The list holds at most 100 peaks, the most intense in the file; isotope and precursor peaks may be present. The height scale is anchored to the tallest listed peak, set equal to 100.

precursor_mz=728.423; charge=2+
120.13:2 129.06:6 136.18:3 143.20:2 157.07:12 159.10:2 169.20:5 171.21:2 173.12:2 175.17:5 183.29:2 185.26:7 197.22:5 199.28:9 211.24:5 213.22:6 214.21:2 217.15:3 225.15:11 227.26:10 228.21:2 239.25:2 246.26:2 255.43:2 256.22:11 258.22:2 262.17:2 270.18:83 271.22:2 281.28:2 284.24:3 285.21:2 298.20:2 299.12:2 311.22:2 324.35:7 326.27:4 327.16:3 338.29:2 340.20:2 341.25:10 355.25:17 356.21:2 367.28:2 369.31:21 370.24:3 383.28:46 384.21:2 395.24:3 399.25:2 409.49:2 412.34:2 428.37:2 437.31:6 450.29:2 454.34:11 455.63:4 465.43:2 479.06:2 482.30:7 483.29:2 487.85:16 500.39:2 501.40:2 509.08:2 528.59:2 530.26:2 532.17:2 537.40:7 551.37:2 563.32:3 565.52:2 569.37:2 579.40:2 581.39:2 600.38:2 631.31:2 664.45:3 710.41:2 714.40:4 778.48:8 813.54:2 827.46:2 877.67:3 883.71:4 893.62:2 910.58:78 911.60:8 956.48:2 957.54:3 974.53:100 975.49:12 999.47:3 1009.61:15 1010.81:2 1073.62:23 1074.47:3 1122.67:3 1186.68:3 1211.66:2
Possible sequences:
#1 GVLIVPVNTLM[+15.9949]QR, 99%
Formula: C64H114N18O18S
Calculated monoisotopic mass: 1454.8279 Da
Explained intensity: 52%
Precursor neutral mass: 1454.831 Da
Labelled peaks: 175.17 -> y1 +R, 450.29 -> y3 +M[+15.9949]Q, 563.32 -> y4 +L, 664.45 -> y5 +T, 778.48 -> y6 +N, 974.53 -> y8 +PV, 487.85 -> y8^2, 1073.62 -> y9 +V, 537.40 -> y9^2, 1186.68 -> y10 +I, 157.07 -> b2 +GV, 270.18 -> b3 +L, 383.28 -> b4 +I, 482.30 -> b5 +V, 579.40 -> b6 +P, 957.54 -> y8-17, 129.06 -> a2, 355.25 -> a4, 454.34 -> a5, 384.21 -> b4 M+1, 483.29 -> b5 M+1, 975.49 -> y8 M+1, 1074.47 -> y9 M+1

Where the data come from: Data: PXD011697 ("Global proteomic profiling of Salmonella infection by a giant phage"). Source species: Salmonella phage SPN3US. Sample details: material: cells; medium: M9CA medium with glucose. Cleaved with trypsin. Recorded on Orbitrap Fusion Lumos. Fragment tolerance: 0.5 m/z.